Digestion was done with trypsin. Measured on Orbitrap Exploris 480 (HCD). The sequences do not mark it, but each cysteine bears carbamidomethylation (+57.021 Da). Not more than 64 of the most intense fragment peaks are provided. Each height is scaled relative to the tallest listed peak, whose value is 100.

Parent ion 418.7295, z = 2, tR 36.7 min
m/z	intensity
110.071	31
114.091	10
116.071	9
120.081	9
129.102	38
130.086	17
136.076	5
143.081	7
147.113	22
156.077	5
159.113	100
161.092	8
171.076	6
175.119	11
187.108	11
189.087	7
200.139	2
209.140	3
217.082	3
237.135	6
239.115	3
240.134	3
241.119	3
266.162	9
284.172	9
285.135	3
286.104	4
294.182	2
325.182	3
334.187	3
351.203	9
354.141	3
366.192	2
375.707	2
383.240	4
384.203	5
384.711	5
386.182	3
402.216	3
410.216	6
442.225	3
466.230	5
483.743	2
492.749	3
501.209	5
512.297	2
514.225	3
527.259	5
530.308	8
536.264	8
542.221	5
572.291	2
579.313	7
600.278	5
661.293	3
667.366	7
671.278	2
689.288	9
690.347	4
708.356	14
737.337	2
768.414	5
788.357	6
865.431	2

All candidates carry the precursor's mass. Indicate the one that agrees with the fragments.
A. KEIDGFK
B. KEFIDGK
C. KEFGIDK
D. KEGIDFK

A
Matched b and y fragment ions: 7 for A, 4 for B, 4 for C and 5 for D.

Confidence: 99%
Assignments:
y1 147.113
y2 294.182
y3 351.203
y4 466.230
y5 579.313
y6 708.356
b6 690.347
y1-H2O 129.102
y1-NH3 130.086
b2-H2O 240.134
b2-NH3 241.119
p-NH3²⁺ 410.216
imm. F 120.081